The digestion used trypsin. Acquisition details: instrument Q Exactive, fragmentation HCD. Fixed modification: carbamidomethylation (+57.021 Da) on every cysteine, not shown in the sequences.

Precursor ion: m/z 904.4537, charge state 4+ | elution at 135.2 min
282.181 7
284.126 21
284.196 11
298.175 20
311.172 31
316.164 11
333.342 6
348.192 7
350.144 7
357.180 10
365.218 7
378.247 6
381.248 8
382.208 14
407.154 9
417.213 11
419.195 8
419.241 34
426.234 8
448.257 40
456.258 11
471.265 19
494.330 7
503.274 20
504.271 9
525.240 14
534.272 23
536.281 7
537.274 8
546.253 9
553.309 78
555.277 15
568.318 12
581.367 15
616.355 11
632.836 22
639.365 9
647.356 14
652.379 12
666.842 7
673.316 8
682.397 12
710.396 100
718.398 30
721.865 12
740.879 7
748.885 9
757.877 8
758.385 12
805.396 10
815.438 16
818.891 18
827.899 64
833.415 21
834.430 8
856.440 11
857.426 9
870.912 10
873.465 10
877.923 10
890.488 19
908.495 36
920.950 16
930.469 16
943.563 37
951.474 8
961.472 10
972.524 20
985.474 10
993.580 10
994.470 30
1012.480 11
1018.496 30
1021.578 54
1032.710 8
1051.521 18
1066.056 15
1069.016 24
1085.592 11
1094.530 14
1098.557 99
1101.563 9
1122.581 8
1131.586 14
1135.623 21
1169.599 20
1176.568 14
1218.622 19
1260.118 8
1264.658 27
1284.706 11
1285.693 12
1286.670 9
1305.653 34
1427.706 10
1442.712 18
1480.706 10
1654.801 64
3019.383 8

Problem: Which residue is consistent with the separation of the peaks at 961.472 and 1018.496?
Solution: The gap amounts to 57.024; the matching residue is glycine (G) at residue mass 57.021.

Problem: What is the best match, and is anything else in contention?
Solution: TGVGRPAAPTLNEYSLFSVPDHSSLGQDAIDMLR, probability 0.99

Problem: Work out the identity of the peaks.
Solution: 311.172 [b7-H2O 2+]; 348.192 [SLF internal]; 350.144 [PDH internal]; 357.180 [LNE internal]; 407.154 [NEY internal]; 417.213 [y7 2+]; 419.241 [y3]; 426.234 [PTLN internal]; 471.265 [b5]; 534.272 [y4]; 555.277 [PTLNE internal]; 568.318 [b6]; 632.836 [b13 2+]; 639.365 [b7]; 647.356 [y5]; 682.397 [a8]; 710.396 [b8]; 718.398 [y6]; 721.865 [y13 2+]; 748.885 [b15-H2O 2+]; 757.877 [b15 2+]; 758.385 [b15 2+ M+1]; 818.891 [y15-H2O 2+]; 827.899 [y15 2+]; 833.415 [y7]; 890.488 [b10-H2O]; 908.495 [b10]; 920.950 [y17 2+]; 961.472 [y8]; 985.474 [y18-H2O 2+]; 993.580 [a11]; 994.470 [y18 2+]; 1018.496 [y9]; 1021.578 [b11]; 1094.530 [y20 2+]; 1131.586 [y10]; 1135.623 [b12]; 1218.622 [y11]; 1264.658 [b13]; 1305.653 [y12]; 1427.706 [b14]; 1442.712 [y13]; 1654.801 [y15]

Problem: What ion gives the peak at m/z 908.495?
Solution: m/z 908.495: b10, the first 10 residues (TGVGRPAAPT), charge 1+.

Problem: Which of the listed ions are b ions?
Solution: b5, b6, b7, b8, b10, b11, b12, b13, b14 and b15.